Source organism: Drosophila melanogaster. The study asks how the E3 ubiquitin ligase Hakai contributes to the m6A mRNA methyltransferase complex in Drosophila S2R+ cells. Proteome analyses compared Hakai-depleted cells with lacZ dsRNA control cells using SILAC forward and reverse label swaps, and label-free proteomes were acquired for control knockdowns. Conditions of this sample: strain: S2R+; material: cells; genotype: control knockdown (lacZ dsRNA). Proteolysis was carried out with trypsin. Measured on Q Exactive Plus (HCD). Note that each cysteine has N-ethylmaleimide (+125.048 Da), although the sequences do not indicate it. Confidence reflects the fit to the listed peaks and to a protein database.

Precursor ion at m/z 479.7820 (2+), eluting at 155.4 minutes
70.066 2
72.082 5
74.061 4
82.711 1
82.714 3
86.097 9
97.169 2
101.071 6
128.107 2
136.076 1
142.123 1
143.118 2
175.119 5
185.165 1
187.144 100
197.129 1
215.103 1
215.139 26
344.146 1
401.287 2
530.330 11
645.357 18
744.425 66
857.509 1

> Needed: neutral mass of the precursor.
957.549 Da, from (m/z − 1.00728) × 2.

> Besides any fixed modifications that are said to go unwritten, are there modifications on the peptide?
Nope.

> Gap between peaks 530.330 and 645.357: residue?
Gap: 115.027 | Match: aspartate (D) | Residue mass: 115.027

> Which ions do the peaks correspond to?
175.119 y1; 401.287 y3; 530.330 y4; 645.357 y5; 744.425 y6; 857.509 y7; 215.139 b2; 197.129 b2-H2O; 74.061 a1; 187.144 a2; 215.103 VD internal; 344.146 VDE internal; 72.082 imm(V); 86.097 imm(L/I)

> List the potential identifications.
TIVDELLR
Chance of being right: 99%
Runners-up: none found

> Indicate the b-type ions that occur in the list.
b2.

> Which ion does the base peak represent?
At m/z 187.144: a2, corresponding to the first 2 residues (TI), charge 1+, minus CO.

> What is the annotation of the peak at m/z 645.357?
m/z 645.357 is y5: the last 5 residues (DELLR), charge 1+.

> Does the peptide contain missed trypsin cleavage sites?
It has none.